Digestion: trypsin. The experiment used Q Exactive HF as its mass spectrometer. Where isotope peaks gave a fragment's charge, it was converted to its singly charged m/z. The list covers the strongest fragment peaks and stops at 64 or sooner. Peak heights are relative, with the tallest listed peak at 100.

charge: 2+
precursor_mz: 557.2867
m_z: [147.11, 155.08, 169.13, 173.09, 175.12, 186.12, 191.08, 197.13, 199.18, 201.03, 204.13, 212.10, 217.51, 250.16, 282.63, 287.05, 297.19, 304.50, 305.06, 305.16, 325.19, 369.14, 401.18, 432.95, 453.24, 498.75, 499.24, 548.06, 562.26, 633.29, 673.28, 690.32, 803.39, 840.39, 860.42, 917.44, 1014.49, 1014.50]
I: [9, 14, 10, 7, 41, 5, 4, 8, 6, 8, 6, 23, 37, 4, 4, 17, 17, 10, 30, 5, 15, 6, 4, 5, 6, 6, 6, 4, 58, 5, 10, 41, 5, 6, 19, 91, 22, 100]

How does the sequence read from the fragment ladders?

For the precursor at m/z 557.2867 in charge state 2+, the neutral mass is 1112.559 Da.

Reading the y ions from the C-terminus, with water plus a proton (19.018) as the start:
y1 175.12: +156.10 = R
y ion 562.26: +387.14 = a gap of unknown composition
y ion 690.32: +128.06 = Q
y ion 803.39: +113.07 = L/I
y ion 860.42: +57.03 = G
y ion 917.44: +57.02 = G
y ion 1014.50: +97.06 = P
From the last y ion up to MH+: 99.07 = V

Sequence with mass gaps: VPGGLQ<387.14>R. Each L may be isoleucine.

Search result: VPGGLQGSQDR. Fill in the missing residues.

- GSQD: calculated 387.139, observed 387.14
Total: 1112.557 Da calculated, 1112.559 Da from the precursor.

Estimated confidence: firm
Explained peaks: {"1014.50": "y10", "917.44": "y9", "562.26": "y5", "690.32": "y6", "175.12": "y1", "212.10": "internal PGG", "860.42": "y8", "325.19": "internal PGGL", "155.08": "internal PG", "169.13": "a2", "673.28": "y6-17", "197.13": "b2", "498.75": "y10-18(2+)", "803.39": "y7", "401.18": "y3-17"}